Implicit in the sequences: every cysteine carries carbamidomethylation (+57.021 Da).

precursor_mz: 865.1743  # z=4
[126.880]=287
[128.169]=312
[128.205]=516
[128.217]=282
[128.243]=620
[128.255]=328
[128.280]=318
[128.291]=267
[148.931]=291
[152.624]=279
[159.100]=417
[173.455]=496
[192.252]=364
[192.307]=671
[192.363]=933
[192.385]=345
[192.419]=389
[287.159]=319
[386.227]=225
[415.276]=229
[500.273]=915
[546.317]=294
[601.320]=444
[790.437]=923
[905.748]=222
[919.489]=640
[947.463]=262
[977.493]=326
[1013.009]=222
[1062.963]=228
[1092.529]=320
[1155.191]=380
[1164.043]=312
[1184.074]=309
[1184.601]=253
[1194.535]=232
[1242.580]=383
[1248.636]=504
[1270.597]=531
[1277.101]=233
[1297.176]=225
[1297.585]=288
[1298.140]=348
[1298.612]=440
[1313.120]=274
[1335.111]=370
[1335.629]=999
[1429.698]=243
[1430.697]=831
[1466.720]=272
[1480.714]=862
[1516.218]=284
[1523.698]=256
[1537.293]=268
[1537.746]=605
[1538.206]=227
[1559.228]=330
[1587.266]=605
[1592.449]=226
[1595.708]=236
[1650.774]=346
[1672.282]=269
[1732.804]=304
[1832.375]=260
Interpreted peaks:
  159.100 z1
  287.159 z2
  386.227 z3
  500.273 z4
  601.320 z5
  977.493 z9
  1092.529 z10
  947.463 z17^2
  1013.009 z18^2
  1270.597 z23^2
  1335.111 z24^2
  415.276 c4
  546.317 c5
  790.437 c7
  919.489 c8
  1248.636 c11
  1184.074 c21^2
  1277.101 c23^2
  1429.698 c26^2
  1650.774 c30^2
Proposed sequence: VRAAMFPETLDEGMQIPSTQFDAAHPTNVQR
Confidence in the match: 99%
PTMs: none; Theoretical neutral mass: 3456.6555 Da; Matched intensity: 32%; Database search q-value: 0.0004; Organism: Mus musculus; Order not fixed by the main ion series: V1-A4, F6-P7, T9-D11, E12-G13, Q15-F21, A24-P26

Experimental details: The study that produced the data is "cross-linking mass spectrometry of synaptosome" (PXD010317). The sample under study is from Mus musculus. The sample: run type: fraction series; strain: C57BL/6; material: cerebellum; extract: synaptosome fraction; treatment: DSSO cross-linking; fraction: SCX fraction 17. Proteolytic enzyme: trypsin. How were the spectra acquired? On LTQ Orbitrap Elite, using ETD.